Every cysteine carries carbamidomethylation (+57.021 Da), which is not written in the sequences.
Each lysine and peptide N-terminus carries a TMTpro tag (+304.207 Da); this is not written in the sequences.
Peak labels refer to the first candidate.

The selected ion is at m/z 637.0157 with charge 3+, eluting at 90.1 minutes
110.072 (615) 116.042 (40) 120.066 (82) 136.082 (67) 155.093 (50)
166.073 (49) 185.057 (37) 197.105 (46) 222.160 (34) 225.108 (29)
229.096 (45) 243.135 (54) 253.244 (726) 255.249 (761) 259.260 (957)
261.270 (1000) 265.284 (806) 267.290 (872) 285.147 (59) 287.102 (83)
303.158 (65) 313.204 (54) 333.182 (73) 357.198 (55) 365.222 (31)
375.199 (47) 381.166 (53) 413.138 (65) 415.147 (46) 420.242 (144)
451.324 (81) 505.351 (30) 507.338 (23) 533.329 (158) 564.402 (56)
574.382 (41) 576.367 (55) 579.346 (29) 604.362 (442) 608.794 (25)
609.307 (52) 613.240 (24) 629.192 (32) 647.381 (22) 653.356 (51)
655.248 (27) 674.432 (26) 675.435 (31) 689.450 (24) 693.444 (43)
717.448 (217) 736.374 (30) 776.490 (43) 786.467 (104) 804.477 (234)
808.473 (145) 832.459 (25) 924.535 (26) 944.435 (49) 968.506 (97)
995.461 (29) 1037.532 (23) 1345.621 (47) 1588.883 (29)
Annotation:
y1 +K	451.324
y2 +L	564.402
y3 +E	693.444
y4 +D	808.473
y5 +C	968.506
b1 +D	420.242
b2 +L	533.329
b3 +A	604.362
b4 +L	717.448
b5 +S	804.477
b8++ +HCD	608.794
b9 +E	1345.621
y3-H2O	675.435
b5-H2O	786.467
a3	576.367
a4	689.450
imm H	110.072
Top candidate: DLALSHCDELK (99%)
Chemical formula: C70[13C]14H139N17[15N]4O26S
Error: -1.0 ppm
Bond coverage: 10 of 10
Order taken from the database: none

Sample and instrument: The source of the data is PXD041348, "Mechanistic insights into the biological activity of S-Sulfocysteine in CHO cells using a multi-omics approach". Sample species: Cricetulus griseus. Experimental condition: run type: fraction series; strain: CHO-K1 GS; material: cells; extract: tryptic peptides, high pH reversed-phase fraction; fraction: fraction 2. The protease here was trypsin. Measurements were performed with timsTOF Pro as the instrument.